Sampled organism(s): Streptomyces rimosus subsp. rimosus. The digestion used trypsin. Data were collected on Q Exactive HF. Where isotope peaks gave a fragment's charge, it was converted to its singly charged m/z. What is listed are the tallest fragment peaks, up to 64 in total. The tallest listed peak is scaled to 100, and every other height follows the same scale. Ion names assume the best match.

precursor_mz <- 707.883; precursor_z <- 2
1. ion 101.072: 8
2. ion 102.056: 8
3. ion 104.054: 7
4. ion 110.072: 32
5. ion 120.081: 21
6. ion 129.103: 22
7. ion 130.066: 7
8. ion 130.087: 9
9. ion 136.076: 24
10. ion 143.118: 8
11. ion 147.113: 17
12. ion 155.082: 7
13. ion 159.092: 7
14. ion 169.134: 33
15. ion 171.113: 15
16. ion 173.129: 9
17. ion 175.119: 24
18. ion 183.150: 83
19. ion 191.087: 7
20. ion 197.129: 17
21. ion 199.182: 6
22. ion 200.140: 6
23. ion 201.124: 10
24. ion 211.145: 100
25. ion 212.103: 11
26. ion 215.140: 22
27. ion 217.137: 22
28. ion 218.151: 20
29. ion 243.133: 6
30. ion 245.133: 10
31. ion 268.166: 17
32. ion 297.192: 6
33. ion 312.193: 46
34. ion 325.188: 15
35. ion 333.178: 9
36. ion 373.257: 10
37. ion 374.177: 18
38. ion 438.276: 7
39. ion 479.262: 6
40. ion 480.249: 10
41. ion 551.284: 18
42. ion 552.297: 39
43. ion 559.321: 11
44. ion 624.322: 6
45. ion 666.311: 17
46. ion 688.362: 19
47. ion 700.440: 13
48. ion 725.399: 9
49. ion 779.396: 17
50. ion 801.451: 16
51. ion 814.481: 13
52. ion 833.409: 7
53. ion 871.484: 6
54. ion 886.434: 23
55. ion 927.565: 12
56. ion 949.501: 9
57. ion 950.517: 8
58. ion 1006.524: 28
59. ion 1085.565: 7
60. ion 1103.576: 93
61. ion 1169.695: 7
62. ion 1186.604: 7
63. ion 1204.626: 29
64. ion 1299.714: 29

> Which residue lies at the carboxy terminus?
Residue: lysine (K).

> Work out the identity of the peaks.
147.113 [y1], 218.151 [y2], 333.178 [y3], 480.249 [y4], 551.284 [y5], 666.311 [y6], 779.396 [y7], 949.501 [y9], 1006.524 [y10], 1103.576 [y11], 552.297 [y11^2], 1204.626 [y12], 211.145 [b2], 312.193 [b3], 129.103 [y1-18], 130.087 [y1-17], 200.140 [y2-18], 201.124 [y2-17], 1085.565 [y11-18], 1186.604 [y12-18], 183.150 [a2], 143.118 [internal GL-28], 155.082 [internal PG], 171.113 [internal GL], 197.129 [internal LT-18], 212.103 [internal PGG], 215.140 [internal LT], 325.188 [internal PGGL], 438.276 [internal PGGLL], 120.081 [imm F]

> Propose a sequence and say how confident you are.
{"PLTPGGLLDAFDAK": "99%"}

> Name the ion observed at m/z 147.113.
At m/z 147.113 the ion is y1, which denotes the last residue (K), charge 1+.